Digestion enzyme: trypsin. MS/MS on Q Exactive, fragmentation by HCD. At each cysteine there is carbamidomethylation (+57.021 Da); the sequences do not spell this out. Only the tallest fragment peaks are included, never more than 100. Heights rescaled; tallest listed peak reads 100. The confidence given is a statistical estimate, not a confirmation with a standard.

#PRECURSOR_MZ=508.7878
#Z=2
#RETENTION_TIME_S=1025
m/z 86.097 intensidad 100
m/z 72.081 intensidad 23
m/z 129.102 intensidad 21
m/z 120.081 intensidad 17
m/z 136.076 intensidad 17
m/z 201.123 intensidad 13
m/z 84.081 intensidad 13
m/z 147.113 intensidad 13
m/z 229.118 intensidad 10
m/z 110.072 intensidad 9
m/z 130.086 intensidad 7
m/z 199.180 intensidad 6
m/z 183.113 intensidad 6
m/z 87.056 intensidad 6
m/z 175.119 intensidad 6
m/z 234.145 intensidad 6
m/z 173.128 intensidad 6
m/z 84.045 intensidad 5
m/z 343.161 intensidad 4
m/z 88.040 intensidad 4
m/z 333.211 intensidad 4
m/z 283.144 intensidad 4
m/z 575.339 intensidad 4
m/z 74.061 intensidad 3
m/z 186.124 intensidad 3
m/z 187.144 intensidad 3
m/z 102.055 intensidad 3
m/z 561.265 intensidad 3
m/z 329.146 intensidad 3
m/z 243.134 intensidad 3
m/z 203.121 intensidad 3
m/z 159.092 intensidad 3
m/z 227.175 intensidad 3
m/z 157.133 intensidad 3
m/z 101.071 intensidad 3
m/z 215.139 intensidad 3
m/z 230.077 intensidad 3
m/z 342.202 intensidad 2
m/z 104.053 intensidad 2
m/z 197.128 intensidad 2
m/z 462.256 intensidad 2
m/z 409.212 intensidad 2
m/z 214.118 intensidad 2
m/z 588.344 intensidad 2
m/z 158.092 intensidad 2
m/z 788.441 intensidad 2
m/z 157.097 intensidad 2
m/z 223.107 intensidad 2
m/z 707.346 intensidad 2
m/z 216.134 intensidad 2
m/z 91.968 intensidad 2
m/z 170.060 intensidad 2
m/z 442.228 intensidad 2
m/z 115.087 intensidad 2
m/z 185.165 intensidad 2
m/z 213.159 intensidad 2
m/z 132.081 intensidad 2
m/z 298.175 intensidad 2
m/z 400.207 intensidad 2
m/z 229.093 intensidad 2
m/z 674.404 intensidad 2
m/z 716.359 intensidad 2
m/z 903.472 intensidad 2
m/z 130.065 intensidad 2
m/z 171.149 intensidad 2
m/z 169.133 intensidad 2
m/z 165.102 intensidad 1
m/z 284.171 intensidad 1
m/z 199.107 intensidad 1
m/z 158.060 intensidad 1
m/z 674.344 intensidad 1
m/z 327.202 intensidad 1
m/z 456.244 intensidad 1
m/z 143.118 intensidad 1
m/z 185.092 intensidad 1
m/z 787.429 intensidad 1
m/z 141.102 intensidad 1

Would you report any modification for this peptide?
No modifications to list.

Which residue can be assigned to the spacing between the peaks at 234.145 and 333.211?
Peak-to-peak difference 99.066; matches valine (V), residue mass 99.068.

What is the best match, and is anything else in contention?
IDNVLEVSK (0.99)

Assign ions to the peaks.
ion	m/z
imm. V	72.081
imm. E-18	84.045
imm. K-17	84.081
imm. L/I	86.097
imm. N	87.056
imm. D	88.040
imm. E	102.055
y1-18	129.102
y1-17	130.086
y1	147.113
internal VL-28	185.165
internal NV-28	186.124
a2	201.123
internal VL	213.159
internal NV	214.118
internal LE-28	215.139
y2-18	216.134
b2	229.118
internal DN	230.077
y2	234.145
internal LE	243.134
internal NVL	327.202
internal DNV	329.146
y3	333.211
internal VLE	342.202
b3	343.161
b4	442.228
internal NVLE	456.244
y4	462.256
y5	575.339
y6	674.404
y7	788.441
y8	903.472

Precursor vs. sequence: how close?
theoretical_mz=508.7848; error=+6.0 ppm.

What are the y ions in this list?
y1, y2, y3, y4, y5, y6, y7 and y8.